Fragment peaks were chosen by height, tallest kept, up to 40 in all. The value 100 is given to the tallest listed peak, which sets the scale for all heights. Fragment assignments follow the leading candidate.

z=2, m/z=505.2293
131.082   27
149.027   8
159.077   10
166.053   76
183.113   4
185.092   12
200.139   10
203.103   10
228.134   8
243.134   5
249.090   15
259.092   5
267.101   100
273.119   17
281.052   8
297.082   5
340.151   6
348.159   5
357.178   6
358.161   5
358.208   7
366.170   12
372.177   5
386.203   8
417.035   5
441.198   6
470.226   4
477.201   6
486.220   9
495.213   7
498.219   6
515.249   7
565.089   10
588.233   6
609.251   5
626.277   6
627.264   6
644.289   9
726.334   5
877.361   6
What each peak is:
  131.082 a2
  159.077 b2
  166.053 y1
  200.139 int(NL-CO)
  203.103 y2-CH4SO
  228.134 int(NL)
  243.134 int(LE)
  249.090 y2-H2O
  259.092 int(EE)
  267.101 y2
  273.119 b3
  340.151 int(EEV-H2O)
  348.159 y3-H2O
  357.178 int(NLE)
  358.161 int(EEV)
  358.208 a4
  366.170 y3
  372.177 int(LEE)
  386.203 b4
  477.201 y4-H2O
  486.220 int(NLEE)
  495.213 y4
  498.219 b5-NH3
  515.249 b5
  626.277 b6-H2O
  627.264 b6-NH3
  644.289 b6
  726.334 b7-NH3
Match: SANLEEVTM[Oxidation]
Confidence in the match: 99%
PTMs: oxidation on M9; Chemical formula: C40H68N10O18S; Calculated mass: 1008.4434 Da; Error: +0.7 ppm; Share of listed intensity explained: 83%; Cleavages seen: 7 of 8; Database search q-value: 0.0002; Protein: Protein DEK (DEK, P35659)

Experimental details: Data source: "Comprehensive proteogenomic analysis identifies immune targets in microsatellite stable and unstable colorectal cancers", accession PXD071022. Sample organism: Homo sapiens. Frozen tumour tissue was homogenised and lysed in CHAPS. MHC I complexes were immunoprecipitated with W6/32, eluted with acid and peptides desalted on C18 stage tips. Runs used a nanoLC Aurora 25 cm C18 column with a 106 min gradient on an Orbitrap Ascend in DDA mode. Sample details: material: primary tumor tissue (rectum); clinical group: rectum adenocarcinoma; extract: HLA class I peptides (W6/32 immunoprecipitation). Peptides analyzed as is, no protease digest. Which instrument? Orbitrap Ascend.